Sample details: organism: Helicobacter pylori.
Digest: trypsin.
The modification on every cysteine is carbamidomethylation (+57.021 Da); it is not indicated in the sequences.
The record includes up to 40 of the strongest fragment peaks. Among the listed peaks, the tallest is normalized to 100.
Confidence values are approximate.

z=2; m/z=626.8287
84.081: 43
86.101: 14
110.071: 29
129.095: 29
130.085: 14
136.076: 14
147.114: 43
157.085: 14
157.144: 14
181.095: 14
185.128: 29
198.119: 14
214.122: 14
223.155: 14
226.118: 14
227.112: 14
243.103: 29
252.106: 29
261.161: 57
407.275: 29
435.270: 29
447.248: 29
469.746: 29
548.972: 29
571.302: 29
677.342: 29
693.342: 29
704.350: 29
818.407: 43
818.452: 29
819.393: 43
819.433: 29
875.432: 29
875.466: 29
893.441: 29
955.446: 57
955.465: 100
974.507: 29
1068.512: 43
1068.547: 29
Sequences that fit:
* IALHNQESVNK [very likely]
Monoisotopic mass: 1251.6571 Da | Bond coverage: 8 of 10 | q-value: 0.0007 | Neutral mass: 1251.643 Da | Order taken from the database: I1-A2, Q6-E7
Labelled peaks: 84.08 -> immonium K-NH3; 110.07 -> immonium H; 130.09 -> y1-NH3+; 147.11 -> y1+; 185.13 -> b2+; 214.12 -> internal VN; 252.11 -> internal HN; 261.16 -> y2+; 407.28 -> a4+; 435.27 -> b4+; 447.25 -> y4+; 704.35 -> y6+; 818.41 -> y7+; 875.43 -> b8-H2O+; 893.44 -> b8+; 955.47 -> y8+; 974.51 -> b9-H2O+; 1068.55 -> y9+